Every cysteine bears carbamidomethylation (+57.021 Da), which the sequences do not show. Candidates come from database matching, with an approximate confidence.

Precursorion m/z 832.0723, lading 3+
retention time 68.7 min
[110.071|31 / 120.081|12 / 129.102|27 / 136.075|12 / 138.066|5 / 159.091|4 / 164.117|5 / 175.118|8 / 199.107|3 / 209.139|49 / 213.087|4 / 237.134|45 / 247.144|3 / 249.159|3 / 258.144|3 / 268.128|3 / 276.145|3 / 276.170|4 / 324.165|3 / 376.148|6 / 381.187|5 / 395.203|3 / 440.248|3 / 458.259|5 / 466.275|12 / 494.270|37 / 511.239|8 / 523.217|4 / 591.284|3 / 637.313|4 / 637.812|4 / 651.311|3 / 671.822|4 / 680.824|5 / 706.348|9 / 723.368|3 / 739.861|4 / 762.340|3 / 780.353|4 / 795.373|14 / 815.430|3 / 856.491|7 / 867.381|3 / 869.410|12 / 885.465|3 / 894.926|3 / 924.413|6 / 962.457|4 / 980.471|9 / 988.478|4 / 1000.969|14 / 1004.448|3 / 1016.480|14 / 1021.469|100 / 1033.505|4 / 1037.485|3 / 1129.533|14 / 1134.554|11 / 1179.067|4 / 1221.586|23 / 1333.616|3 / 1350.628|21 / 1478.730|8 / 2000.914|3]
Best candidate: unassigned

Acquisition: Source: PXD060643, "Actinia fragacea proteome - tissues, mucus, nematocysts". organism=Actinia fragacea. Conditions of this sample: material: nematocysts; extract: SDT buffer protein extract, trypsin digest. Protease: trypsin. Mass spectrometer: Q Exactive HF.